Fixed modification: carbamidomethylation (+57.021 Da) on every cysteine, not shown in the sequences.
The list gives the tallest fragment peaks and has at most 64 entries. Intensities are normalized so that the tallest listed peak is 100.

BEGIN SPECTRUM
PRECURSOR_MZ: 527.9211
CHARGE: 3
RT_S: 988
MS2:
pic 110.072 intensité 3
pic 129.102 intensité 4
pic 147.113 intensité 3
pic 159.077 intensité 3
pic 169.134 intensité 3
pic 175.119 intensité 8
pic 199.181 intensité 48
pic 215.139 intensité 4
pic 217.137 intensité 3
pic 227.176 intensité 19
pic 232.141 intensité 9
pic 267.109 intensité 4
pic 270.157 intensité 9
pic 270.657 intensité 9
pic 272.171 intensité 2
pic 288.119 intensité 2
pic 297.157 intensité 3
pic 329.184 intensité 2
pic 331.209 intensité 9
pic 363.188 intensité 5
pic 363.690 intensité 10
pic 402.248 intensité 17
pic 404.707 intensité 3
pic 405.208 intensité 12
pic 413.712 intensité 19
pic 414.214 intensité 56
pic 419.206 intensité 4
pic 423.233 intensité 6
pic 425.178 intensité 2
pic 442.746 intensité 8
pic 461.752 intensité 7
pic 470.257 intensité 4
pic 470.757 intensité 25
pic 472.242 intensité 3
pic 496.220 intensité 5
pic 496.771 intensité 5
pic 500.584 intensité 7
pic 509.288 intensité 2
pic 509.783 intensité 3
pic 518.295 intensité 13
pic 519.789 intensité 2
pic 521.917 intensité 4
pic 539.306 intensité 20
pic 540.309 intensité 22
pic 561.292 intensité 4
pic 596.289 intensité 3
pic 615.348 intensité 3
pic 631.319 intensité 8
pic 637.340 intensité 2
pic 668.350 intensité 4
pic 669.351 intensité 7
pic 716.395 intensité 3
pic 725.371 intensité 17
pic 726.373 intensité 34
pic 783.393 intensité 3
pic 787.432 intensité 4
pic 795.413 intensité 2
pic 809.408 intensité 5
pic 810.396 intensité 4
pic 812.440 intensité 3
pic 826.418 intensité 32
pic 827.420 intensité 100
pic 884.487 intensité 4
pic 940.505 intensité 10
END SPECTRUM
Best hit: QQGM[+15.9949]EFGTTTGRPR 90%
Precursor mass error: +3.1 ppm | Share of listed intensity explained: 4% | Cleavages seen: 5 of 13 | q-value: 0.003 | Residues whose order the peaks leave open: Q1-M4, G7-R12
Explained peaks: y1+ 175.119 | y8++ 423.233 | y9++ 496.771 | y10++ 561.292 | precursor-H2O+++ 521.917 | y2+ 272.171

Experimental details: Material from Moorella thermoacetica ATCC 39073 was analysed. The sample: strain: ATCC 39073. Digestion was done with trypsin. Mass spectrometer Orbitrap Fusion Lumos, fragmentation HCD.